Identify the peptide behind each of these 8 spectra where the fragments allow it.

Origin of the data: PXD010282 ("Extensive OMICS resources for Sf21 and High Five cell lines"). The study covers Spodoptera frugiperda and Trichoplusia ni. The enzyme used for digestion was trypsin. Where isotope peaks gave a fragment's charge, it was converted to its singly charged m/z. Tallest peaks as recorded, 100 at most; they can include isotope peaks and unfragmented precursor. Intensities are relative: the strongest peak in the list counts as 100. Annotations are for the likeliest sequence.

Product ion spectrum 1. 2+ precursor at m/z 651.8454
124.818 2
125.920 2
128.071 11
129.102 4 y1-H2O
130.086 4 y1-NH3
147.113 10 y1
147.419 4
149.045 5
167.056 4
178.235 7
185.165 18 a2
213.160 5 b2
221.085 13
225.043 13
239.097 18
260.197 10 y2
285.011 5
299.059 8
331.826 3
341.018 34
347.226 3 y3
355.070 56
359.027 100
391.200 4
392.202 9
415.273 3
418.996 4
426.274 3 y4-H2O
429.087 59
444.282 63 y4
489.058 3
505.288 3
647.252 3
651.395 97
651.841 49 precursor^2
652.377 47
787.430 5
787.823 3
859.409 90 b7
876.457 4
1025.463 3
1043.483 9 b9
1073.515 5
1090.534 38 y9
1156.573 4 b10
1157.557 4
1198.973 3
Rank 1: VLSQC(+57.02)RDPSLK
ID confidence: probable, 95%
Matched intensity: 36%; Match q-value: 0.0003

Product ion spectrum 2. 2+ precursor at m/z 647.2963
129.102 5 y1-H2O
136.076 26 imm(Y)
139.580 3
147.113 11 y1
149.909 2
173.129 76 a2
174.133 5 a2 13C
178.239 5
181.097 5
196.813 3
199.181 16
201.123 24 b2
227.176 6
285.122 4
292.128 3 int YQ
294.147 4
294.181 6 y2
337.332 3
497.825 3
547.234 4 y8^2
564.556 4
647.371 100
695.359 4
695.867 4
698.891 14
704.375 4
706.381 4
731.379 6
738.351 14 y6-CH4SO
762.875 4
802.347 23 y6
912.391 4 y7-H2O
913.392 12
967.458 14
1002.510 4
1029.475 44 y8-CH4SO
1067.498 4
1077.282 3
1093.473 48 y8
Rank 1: TVYQTM(+15.99)MEFK
ID confidence: uncertain, 45%
Next best: TVYQTMM(+15.99)EFK (uncertain, 45%)
Localization is not certain.

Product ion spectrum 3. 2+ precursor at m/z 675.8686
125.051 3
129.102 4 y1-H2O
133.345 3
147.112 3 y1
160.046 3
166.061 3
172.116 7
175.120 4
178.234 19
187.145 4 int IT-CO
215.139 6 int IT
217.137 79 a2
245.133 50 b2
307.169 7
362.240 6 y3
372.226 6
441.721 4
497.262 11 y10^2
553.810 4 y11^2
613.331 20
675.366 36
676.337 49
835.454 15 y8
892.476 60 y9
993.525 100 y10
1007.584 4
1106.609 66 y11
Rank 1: MIITGGSLTDSKK
ID confidence: secure, 99%
Matched intensity: 71%; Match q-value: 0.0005

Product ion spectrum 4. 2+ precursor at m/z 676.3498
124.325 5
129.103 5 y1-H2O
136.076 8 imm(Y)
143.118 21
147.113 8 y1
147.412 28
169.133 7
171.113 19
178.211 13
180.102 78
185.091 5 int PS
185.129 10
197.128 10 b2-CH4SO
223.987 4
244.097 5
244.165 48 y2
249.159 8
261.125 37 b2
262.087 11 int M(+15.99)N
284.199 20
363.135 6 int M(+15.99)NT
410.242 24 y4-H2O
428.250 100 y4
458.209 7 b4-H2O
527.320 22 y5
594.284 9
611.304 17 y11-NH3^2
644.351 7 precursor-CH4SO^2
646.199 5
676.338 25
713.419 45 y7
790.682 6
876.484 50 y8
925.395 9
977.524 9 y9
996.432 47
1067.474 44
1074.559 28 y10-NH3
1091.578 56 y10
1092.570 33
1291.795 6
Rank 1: IM(+15.99)NTYSVVPSPK
ID confidence: secure, 99%
Matched intensity: 55%; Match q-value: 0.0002

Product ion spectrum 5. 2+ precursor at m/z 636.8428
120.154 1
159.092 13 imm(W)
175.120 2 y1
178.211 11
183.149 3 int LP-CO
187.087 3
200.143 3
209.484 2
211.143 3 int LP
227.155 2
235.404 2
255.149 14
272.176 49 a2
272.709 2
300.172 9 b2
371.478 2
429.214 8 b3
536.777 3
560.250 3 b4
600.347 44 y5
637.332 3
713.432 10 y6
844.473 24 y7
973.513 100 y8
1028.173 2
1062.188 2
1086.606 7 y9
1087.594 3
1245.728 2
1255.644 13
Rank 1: WIEMLPLNTR
ID confidence: secure, 99%
Matched intensity: 80%; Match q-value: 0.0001

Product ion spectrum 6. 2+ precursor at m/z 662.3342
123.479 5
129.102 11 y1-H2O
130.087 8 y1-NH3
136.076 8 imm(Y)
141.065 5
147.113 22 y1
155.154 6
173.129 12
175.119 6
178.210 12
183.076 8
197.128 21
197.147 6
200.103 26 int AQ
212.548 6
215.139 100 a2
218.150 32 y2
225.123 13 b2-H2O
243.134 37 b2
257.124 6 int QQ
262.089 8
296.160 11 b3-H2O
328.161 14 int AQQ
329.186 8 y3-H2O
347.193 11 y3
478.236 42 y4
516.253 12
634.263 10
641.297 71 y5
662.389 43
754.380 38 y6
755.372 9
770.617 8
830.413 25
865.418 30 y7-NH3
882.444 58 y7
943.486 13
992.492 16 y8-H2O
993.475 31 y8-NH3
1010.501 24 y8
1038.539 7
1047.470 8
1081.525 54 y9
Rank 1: ELAQQIYMEAK
ID confidence: secure, 99%
Matched intensity: 74%; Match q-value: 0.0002

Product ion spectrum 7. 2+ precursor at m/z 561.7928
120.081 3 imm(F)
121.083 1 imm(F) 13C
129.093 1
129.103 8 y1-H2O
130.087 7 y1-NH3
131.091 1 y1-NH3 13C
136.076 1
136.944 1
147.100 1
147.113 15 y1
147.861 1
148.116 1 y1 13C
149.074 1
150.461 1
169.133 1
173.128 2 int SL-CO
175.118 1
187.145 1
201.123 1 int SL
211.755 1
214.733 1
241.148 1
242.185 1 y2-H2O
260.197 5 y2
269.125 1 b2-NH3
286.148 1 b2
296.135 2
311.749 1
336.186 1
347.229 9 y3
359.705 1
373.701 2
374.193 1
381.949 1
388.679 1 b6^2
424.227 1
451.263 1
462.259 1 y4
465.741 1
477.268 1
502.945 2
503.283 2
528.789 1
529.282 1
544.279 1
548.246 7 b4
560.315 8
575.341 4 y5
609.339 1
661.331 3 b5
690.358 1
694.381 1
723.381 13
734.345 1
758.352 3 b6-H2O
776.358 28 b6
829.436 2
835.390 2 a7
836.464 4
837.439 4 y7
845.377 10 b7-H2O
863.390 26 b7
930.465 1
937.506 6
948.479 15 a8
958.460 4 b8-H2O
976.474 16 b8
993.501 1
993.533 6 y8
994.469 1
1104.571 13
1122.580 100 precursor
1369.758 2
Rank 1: ERFDLDSLK
ID confidence: secure, 99%
Matched intensity: 78%; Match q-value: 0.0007

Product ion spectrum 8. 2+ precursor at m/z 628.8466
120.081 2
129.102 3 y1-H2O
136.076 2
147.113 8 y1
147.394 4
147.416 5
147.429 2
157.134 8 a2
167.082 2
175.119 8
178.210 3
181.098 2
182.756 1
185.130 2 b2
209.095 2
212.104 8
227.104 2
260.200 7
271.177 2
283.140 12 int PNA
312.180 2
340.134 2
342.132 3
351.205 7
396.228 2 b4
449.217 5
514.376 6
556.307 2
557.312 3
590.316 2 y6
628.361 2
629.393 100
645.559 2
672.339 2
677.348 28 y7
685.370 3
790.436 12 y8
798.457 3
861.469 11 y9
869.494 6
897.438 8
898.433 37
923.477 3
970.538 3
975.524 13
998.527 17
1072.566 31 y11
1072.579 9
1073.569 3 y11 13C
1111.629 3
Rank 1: ALPNAISAESGVK
ID confidence: secure, 99%
Matched intensity: 29%; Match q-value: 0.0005